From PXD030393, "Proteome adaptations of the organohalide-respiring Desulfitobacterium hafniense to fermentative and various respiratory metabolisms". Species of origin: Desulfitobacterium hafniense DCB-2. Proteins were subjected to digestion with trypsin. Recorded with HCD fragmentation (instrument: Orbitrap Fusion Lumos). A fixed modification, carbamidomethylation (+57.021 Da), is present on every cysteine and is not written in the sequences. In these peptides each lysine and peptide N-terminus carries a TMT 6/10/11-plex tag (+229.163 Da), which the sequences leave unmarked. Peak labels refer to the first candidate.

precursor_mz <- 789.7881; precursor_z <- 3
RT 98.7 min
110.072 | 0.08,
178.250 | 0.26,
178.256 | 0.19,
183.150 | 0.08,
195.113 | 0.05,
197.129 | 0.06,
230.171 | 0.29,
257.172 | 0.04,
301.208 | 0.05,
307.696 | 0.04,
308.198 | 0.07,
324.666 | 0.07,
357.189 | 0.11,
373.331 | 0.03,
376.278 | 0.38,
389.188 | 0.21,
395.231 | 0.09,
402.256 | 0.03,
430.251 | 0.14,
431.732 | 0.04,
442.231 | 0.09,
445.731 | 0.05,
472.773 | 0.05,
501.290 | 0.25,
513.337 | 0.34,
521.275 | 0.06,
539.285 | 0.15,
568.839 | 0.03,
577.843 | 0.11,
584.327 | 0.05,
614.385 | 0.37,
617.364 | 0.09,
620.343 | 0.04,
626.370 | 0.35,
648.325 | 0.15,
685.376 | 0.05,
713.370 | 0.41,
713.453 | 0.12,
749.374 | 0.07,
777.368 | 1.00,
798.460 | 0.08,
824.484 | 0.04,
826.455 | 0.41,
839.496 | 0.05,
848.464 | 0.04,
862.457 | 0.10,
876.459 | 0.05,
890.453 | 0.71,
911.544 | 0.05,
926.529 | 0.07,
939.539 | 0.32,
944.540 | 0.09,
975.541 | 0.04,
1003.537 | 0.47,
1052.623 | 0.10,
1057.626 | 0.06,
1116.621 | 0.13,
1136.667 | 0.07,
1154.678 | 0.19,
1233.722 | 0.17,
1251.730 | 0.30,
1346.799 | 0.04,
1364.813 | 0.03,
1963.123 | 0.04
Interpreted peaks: nothing assigned
Possible sequences: not identified
Neutral mass: 2366.342 Da